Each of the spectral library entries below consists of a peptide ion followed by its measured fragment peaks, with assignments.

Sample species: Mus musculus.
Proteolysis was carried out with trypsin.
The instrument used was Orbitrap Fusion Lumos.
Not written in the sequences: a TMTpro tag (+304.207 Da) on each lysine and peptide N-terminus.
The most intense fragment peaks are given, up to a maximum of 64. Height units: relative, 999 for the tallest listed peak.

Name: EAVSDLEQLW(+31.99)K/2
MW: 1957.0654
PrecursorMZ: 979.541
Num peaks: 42
110.017 105
115.730 116
121.836 114
122.164 102
146.841 157
149.209 262
149.221 225
162.887 145
173.149 159
181.838 167
186.076 164
192.644 178
204.087 197
226.119 169
230.170 636
233.180 240
236.498 177
290.086 404
305.214 488 intact tag
388.289 294
406.262 192 a1
434.258 771 b1
451.320 823 y1
505.294 753 b2
604.362 679 b3
630.397 229
652.361 338 y2-NH3
669.390 499 y2
771.975 184
782.476 388 y3
806.422 999 b5
911.532 281
919.499 248 b6
971.524 214
1048.554 330 b7
1152.662 226 y6
1176.599 413 b8
1268.692 237
1355.711 437
1508.765 245
1797.937 335
1803.942 563
Certainty: 90%

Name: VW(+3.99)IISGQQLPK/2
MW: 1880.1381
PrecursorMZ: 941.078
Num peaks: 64
175.118 77
178.301 77
230.170 317
233.180 169
248.192 39
274.188 44
305.214 494 intact tag
319.193 250
348.256 38
376.287 353 a1
388.288 135
390.267 85
404.282 839 b1
418.260 124
418.296 65
421.308 176
451.319 362 y1
464.749 51
503.350 220
514.258 39
519.765 38
538.351 207
548.372 999 y2
571.392 65
594.356 336 b2
609.389 107
618.378 376
661.456 116 y3
679.446 121 a3
692.427 89
707.441 310 b3
718.405 135
731.461 186
747.422 38
814.499 86
820.525 109 b4
869.466 48
885.537 79
907.555 49 b5
933.469 49
949.530 63
964.579 51 b6
975.596 51
982.607 40
1023.537 44
1061.626 48 y7
1092.635 51 b7
1093.636 104
1136.626 58
1176.707 60
1221.695 167
1290.784 42
1326.717 51
1334.774 138
1336.753 42
1351.722 45
1400.750 45
1566.891 40
1593.863 80
1596.872 73
1663.866 60
1727.043 48
1753.996 441
1817.994 226
Certainty: 90%

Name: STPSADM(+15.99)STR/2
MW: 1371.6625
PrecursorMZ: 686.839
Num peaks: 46
175.118 66 y1
230.170 29
233.179 11
259.139 31 y2-NH3
276.166 24 y2
305.214 16 intact tag
346.171 16 y3-NH3
348.256 10
363.198 30 y3
364.252 14 a1
371.166 41
389.177 16
392.246 59 b1
446.235 221 y4-CH4SO
449.267 13
465.298 16 a2
475.283 18 b2-H2O
493.294 80 b2
510.233 61 y4
654.889 30
677.378 22 b4
748.416 25 b5
790.368 22
816.383 62 y8-CH4SO
835.448 36 a6
863.443 128 b6
880.381 20 y8
917.431 21 y9-CH4SO
946.482 12 b7-CH4SO
1004.462 14
1076.498 14
1079.508 32 b8-H2O
1107.521 16
1130.510 28
1147.534 98
1148.533 258
1151.545 147
1176.527 12
1211.534 23
1212.533 63
1215.545 44
1264.644 58
1290.657 24
1308.670 999
1354.660 19
1357.644 23
Certainty: 99%

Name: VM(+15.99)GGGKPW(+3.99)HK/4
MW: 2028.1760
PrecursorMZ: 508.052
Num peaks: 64
110.071 314 imm H
115.086 127
146.059 252
156.076 33
174.055 154
175.119 59
230.170 211
265.108 151
276.215 43
288.134 127
301.185 68
304.211 34
304.673 71
305.214 523 intact tag
321.209 309
323.224 140
376.287 443 a1
388.288 392
404.282 446 b1
450.252 51
450.317 53
451.319 888 y1
461.305 44
487.319 40 b2-CH4SO
490.329 75
544.341 36 b3-CH4SO
551.317 124 b2
566.343 156
588.378 999 y2
601.362 53 b4-CH4SO
602.021 32
658.383 70 b5-CH4SO
675.410 123
687.409 82
722.381 43 b5
730.405 35
739.407 60
743.415 138
761.424 62 y3-NH3
778.449 92 y3
855.495 43
857.493 61 y4-H2O
875.503 281 y4
930.549 43
933.558 49
979.563 813
1015.094 84 parent^2
1062.689 185
1090.684 604 b6-CH4SO
1126.687 85 a6
1154.683 391 b6
1204.764 317
1268.762 128
1365.830 43
1377.806 118 b8-CH4SO
1478.869 48 y8
1523.000 630
1532.879 33
1561.898 117 y9-CH4SO
1650.930 60
1787.030 36
1869.048 33
1947.173 85
1965.182 170
Certainty: 90%